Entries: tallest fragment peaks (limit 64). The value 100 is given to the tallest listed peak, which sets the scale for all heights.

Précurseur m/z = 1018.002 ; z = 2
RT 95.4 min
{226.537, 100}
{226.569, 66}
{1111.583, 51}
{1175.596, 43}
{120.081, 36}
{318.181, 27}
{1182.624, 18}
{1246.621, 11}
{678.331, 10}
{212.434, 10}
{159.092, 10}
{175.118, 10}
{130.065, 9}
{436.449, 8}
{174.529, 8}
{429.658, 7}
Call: GIFLNDEAPALTDWAM[Oxidation]VR
Probability correct: 0.90
Calculated monoisotopic mass: 2033.9881 Da | Explained intensity: 51% | Bonds covered: 5 of 17 | Observed mass: 2033.989 Da
Matched peaks:
{226.537, 100} n/a
{226.569, 66} n/a
{1111.583, 51} y10-64
{1175.596, 43} y10
{120.081, 36} imm(F)
{318.181, 27} b3
{1182.624, 18} y11-64
{1246.621, 11} y11
{678.331, 10} y5
{212.434, 10} n/a
{159.092, 10} imm(W)
{175.118, 10} y1
{130.065, 9} n/a
{436.449, 8} n/a
{174.529, 8} n/a
{429.658, 7} n/a

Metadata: Organism(s): Fomitopsis pinicola. Peptides were generated by digestion with trypsin. The instrument was Orbitrap Exploris 480.